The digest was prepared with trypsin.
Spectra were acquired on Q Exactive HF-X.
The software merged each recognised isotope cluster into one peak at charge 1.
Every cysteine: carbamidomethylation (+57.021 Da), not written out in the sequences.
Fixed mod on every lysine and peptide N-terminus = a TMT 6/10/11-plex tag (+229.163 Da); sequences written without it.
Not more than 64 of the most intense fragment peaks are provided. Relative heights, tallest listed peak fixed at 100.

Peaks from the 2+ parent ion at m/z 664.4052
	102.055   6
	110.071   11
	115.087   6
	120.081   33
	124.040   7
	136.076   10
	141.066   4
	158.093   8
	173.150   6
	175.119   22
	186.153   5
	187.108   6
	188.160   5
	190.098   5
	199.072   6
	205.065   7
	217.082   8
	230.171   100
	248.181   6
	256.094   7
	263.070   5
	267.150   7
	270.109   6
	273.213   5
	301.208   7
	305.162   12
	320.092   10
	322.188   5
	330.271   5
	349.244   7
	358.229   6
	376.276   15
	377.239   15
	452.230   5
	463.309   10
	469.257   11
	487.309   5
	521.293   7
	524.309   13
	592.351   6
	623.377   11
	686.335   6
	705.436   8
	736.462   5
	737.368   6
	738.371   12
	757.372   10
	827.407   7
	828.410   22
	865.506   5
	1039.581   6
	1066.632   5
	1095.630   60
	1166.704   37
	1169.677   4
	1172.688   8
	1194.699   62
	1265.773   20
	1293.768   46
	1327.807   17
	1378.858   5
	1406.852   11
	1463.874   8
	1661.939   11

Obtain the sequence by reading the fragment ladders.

The 2+ precursor ion, m/z 664.4052, has neutral mass 1326.796 Da.

In the y series, reading runs from the C-terminus and begins at water plus a proton (19.018):
y1 376.276: +357.258 = K(+229.16)
y2 463.309: +87.033 = S
y3 592.351: +129.042 = E
y4 705.436: +113.085 = L/I
Intact peptide (MH+) less the final y ion: 622.37 = unidentified residues

Start at 1.007 (a proton) and follow the b series from the N-terminus:
b1 377.239: +376.232 = F with the terminal +229.16
b2 524.309: +147.070 = F
b3 623.377: +99.068 = V
b4 736.462: +113.085 = L/I
b5 865.506: +129.044 = E
How far from the last b ion to MH+ minus water? 444.29 = a gap that fits K(+229.16) + S (order open)

FFVLESK, calculated mass 1326.795 Da, is the peptide that was matched. The ladders do not distinguish L from I.

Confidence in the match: 95%
Annotated peaks: 230.17 -> whole tag, 120.08 -> F immonium, 1327.81 -> prec, 377.24 -> b(1), 376.28 -> y(1), 524.31 -> b(2), 623.38 -> b(3), 463.31 -> y(2), 705.44 -> y(4), 349.24 -> a(1), 102.06 -> E immonium, 592.35 -> y(3), 865.51 -> b(5), 736.46 -> b(4)